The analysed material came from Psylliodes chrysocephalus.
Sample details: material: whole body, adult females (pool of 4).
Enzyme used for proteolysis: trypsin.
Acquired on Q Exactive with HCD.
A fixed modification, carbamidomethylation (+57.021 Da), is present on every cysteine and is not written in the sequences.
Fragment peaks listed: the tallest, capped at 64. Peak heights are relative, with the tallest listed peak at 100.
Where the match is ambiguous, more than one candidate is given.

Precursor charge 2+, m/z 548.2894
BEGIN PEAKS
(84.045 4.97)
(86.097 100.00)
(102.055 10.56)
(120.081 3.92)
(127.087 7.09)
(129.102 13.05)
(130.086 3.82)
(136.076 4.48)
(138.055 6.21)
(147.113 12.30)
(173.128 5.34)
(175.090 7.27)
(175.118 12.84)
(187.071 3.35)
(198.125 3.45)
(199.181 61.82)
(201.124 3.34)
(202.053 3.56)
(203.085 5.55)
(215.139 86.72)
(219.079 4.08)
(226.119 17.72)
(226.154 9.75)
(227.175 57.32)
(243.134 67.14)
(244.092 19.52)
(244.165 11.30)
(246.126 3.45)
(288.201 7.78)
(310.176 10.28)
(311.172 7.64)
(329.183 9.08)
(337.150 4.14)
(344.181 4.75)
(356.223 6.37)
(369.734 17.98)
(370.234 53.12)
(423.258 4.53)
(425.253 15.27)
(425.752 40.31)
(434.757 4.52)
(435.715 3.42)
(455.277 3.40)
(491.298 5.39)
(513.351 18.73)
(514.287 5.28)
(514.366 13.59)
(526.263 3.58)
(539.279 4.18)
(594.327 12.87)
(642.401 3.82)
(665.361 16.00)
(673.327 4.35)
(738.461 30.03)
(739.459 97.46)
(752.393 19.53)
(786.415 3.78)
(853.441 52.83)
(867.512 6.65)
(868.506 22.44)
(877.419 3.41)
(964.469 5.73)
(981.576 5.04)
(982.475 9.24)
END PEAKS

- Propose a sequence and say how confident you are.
  LETSAGNLYK
Confidence in the match: near certain, 99%

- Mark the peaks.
  84.045 (E-H2O immonium); 86.097 (L/I immonium); 102.055 (E immonium); 129.102 (y_1-H2O+); 130.086 (y_1-NH3+); 136.076 (Y immonium); 147.113 (y_1+); 215.139 (a_2+); 243.134 (b_2+); 310.176 (y_2+); 344.181 (b_3+); 423.258 (y_3+); 539.279 (parent-H2O++); 594.327 (y_5+); 665.361 (y_6+); 752.393 (y_7+); 853.441 (y_8+); 964.469 (y_9-H2O+); 982.475 (y_9+)

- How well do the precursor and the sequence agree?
  By calculation the m/z is 548.2877, which means an error of +3.2 ppm.

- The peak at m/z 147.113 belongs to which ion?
  m/z 147.113 = y_1+; the last residue (K), charge 1+.

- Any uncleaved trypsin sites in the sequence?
  Missed sites: 0.